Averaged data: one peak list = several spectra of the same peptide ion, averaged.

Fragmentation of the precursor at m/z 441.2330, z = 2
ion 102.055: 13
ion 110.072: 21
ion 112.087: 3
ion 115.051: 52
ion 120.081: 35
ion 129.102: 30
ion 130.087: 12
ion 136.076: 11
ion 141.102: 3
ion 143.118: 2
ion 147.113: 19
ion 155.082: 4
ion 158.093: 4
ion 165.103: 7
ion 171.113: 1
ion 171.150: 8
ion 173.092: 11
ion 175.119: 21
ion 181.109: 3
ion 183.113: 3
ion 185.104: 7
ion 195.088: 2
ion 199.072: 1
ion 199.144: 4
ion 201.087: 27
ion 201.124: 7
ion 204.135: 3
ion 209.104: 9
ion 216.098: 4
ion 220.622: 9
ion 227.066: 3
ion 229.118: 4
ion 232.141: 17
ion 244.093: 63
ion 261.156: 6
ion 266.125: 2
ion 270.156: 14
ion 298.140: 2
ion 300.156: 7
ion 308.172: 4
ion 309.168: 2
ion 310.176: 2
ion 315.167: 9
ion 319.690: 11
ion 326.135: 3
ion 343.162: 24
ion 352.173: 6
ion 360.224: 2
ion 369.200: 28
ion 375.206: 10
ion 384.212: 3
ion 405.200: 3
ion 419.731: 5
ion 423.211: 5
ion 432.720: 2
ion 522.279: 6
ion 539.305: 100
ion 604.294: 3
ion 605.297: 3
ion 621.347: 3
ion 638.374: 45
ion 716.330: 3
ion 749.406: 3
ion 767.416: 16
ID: (carb)-AEVVAHGR (very high, 99%)
Chemical formula: C36H60N14O12
Share of listed intensity explained: 71%
Cleavages seen: 7 of 7
Protein: Large ribosomal subunit protein bL21 (rplU, P0AG48)
Position in protein: 61-68
Fragment matches:
ion 102.055: 13 = imm E
ion 110.072: 21 = imm H
ion 112.087: 3 = imm R-17
ion 115.051: 52 = b1
ion 120.081: 35 = ?
ion 129.102: 30 = ?
ion 130.087: 12 = ?
ion 136.076: 11 = ?
ion 141.102: 3 = ?
ion 143.118: 2 = int. VA-28
ion 147.113: 19 = ?
ion 155.082: 4 = ?
ion 158.093: 4 = y1-17
ion 165.103: 7 = ?
ion 171.113: 1 = int. VA
ion 171.150: 8 = int. VV-28
ion 173.092: 11 = ?
ion 175.119: 21 = y1
ion 181.109: 3 = int. AH-28
ion 183.113: 3 = ?
ion 185.104: 7 = ?
ion 195.088: 2 = int. HG
ion 199.072: 1 = ?
ion 199.144: 4 = int. VV
ion 201.087: 27 = ?
ion 201.124: 7 = int. EV-28
ion 204.135: 3 = ?
ion 209.104: 9 = int. AH
ion 216.098: 4 = a2
ion 220.622: 9 = y4(2+)
ion 227.066: 3 = ?
ion 229.118: 4 = int. EV
ion 232.141: 17 = y2
ion 244.093: 63 = b2
ion 261.156: 6 = ?
ion 266.125: 2 = int. AHG
ion 270.156: 14 = y5(2+)
ion 298.140: 2 = ?
ion 300.156: 7 = ?
ion 308.172: 4 = int. VAH
ion 309.168: 2 = ?
ion 310.176: 2 = ?
ion 315.167: 9 = a3
ion 319.690: 11 = y6(2+)
ion 326.135: 3 = ?
ion 343.162: 24 = b3
ion 352.173: 6 = y3-17
ion 360.224: 2 = ?
ion 369.200: 28 = y3
ion 375.206: 10 = y7-18(2+)
ion 384.212: 3 = y7(2+)
ion 405.200: 3 = ?
ion 419.731: 5 = ?
ion 423.211: 5 = y4-17
ion 432.720: 2 = p-17(2+)
ion 522.279: 6 = y5-17
ion 539.305: 100 = y5
ion 604.294: 3 = ?
ion 605.297: 3 = ?
ion 621.347: 3 = y6-17
ion 638.374: 45 = y6
ion 716.330: 3 = ?
ion 749.406: 3 = y7-18
ion 767.416: 16 = y7

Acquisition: Material from Escherichia coli was analysed. Acquired with HCD fragmentation.